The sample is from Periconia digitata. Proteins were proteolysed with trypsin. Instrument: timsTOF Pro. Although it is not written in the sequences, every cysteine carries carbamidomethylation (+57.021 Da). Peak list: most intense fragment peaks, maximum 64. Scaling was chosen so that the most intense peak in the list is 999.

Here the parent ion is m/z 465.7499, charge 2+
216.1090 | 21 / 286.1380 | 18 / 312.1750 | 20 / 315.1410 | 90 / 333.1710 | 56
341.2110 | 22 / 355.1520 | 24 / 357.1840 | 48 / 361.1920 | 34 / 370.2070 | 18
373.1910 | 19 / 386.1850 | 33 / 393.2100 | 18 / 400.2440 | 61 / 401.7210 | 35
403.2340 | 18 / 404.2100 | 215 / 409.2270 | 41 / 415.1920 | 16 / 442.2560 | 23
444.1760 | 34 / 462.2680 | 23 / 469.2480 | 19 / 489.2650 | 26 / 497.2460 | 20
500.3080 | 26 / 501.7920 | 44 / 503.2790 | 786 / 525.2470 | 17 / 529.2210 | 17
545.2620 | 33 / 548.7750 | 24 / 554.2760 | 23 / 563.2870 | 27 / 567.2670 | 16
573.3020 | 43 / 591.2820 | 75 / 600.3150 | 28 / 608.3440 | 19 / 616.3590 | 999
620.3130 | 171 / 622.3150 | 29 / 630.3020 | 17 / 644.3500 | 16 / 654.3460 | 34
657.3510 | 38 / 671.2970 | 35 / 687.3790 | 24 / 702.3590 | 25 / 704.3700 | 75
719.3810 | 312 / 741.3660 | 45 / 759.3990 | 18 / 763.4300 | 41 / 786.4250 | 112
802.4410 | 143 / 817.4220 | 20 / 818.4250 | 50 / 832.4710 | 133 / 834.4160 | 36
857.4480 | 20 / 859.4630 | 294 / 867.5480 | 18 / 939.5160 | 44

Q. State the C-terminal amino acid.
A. Lysine, K.

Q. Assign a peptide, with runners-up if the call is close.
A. AGWLVADAK, probability 99%

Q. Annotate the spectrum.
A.
286.1380 int(VAD)
315.1410 b3
333.1710 y3
393.2100 y7-NH3 2+
401.7210 y7 2+
404.2100 y4
503.2790 y5
616.3590 y6
802.4410 y7
859.4630 y8

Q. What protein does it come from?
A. Glucose-methanol-choline oxidoreductase N-terminal domain-containing protein (PDIGIT_LOCUS3265, A0A9W4U8Q6), residues 96 to 104.

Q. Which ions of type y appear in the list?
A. y3, y4, y5, y6, y7 and y8.